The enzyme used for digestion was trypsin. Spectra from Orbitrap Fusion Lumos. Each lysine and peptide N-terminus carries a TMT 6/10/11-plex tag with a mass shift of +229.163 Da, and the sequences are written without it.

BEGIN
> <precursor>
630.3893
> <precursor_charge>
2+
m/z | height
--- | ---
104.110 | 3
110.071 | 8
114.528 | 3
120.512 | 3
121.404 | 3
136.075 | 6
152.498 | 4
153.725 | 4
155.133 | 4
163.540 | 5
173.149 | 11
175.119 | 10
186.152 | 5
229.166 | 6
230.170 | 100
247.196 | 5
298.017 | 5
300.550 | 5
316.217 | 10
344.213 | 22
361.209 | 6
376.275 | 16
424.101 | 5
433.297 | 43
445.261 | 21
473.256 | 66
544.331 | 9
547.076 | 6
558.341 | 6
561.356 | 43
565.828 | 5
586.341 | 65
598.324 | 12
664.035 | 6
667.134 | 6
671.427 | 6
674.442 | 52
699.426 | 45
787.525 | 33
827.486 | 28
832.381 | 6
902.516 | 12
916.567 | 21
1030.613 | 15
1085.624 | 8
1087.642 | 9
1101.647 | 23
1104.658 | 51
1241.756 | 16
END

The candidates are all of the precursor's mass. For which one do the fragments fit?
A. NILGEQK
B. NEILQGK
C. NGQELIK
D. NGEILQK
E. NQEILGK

Answer: B

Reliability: confident
Annotated peaks: 376.275 = y(1) | 433.297 = y(2) | 561.356 = y(3) | 674.442 = y(4) | 787.525 = y(5) | 916.567 = y(6) | 344.213 = b(1) | 473.256 = b(2) | 586.341 = b(3) | 699.426 = b(4) | 827.486 = b(5) | 544.331 = y(3)-NH3 | 316.217 = a(1) | 445.261 = a(2) | 558.341 = a(3) | 671.427 = a(4) | 230.170 = tag ion